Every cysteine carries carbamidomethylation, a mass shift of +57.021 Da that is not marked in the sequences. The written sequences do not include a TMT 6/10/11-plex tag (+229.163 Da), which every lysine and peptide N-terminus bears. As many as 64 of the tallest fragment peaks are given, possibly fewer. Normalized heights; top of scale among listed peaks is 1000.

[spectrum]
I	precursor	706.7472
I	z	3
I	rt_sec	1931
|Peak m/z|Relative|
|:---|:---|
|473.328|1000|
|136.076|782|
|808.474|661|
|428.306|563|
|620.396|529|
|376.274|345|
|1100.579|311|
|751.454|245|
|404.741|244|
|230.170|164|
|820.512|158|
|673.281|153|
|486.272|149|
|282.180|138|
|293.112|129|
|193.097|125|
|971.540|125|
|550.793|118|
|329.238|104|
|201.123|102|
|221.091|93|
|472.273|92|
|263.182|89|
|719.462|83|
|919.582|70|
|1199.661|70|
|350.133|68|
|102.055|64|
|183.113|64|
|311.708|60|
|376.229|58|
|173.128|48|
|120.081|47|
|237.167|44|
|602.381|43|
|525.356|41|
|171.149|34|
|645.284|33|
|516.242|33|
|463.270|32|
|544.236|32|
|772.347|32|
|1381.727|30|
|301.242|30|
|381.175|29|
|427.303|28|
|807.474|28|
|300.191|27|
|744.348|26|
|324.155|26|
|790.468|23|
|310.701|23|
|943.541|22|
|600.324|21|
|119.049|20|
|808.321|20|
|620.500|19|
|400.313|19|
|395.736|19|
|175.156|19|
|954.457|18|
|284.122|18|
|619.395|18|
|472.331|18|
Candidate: VVPPEGYEVVTVFPK (0.99)
PTMs: only the fixed ones
Calculated monoisotopic mass: 2117.2178 Da
Species: Gallus gallus
Precursor neutral mass: 2117.220 Da
Residues whose order the peaks leave open: P4-E5
Peaks accounted for: 376.274 is y1; 473.328 is y2; 237.167 is y2(2+); 620.396 is y3; 310.701 is y3(2+); 719.462 is y4; 820.512 is y5; 919.582 is y6; 329.238 is b1; 428.306 is b2; 525.356 is b3; 751.454 is b5; 808.474 is b6; 971.540 is b7; 1100.579 is b8; 602.381 is y3-H2O; 790.468 is b6-H2O; 301.242 is a1; 400.313 is a2; 943.541 is a7; 173.128 is internal VT-CO; 183.113 is internal VT-H2O; 193.097 is internal GY-CO; 201.123 is internal VT; 221.091 is internal GY; 282.180 is internal VVT-H2O; 284.122 is internal PEG; 293.112 is internal YE; 300.191 is internal VVT; 324.155 is internal PPE; 350.133 is internal EGY; 381.175 is internal PPEG; 544.236 is internal PPEGY; 673.281 is internal PPEGYE; 102.055 is imm E; 120.081 is imm F; 136.076 is imm Y; 230.170 is intact tag

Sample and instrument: Sample: Gallus gallus. Conditions of this sample: strain: specific-pathogen-free chicken; material: bursa of Fabricius; fraction: 5. Protein digestion was performed with trypsin. MS instrument: Q Exactive Plus | fragmentation: HCD.